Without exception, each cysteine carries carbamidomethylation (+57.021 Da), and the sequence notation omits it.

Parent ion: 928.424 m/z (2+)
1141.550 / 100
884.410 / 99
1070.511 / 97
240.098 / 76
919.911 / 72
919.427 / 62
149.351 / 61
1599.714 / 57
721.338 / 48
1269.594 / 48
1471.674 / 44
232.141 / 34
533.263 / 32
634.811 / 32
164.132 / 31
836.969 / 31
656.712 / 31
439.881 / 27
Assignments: y2+ +GR at 232.141 | y5+ +ATE at 533.263 | y7+ +TS at 721.338 | y8+ +Y at 884.410 | y10+ +SV at 1070.511 | y11+ +A at 1141.550 | y12+ +Q at 1269.594 | y16+ at 1599.714 | b2-NH3+ at 240.098 | precursor-H2O++ at 919.427 | precursor-NH3++ at 919.911
Hits:
1) QQEGGSQASVYTSATEGR (very likely)
Mods: none; Molecular formula: C74H118N24O32; Intensity explained: 74%; Organism: Homo sapiens; Observed mass: 1854.833 Da

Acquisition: The sample analysed here came from Homo sapiens. Sample conditions: strain: OSU-CLL; material: cells; treatment: alkyne-tagged analog 19; time: 2 h; extract: click-chemistry biotin azide streptavidin pull-down, tryptic digest. The protein sample was treated with trypsin for digestion. The fragmentation method was HCD, and the measurements were made on Orbitrap Fusion Lumos.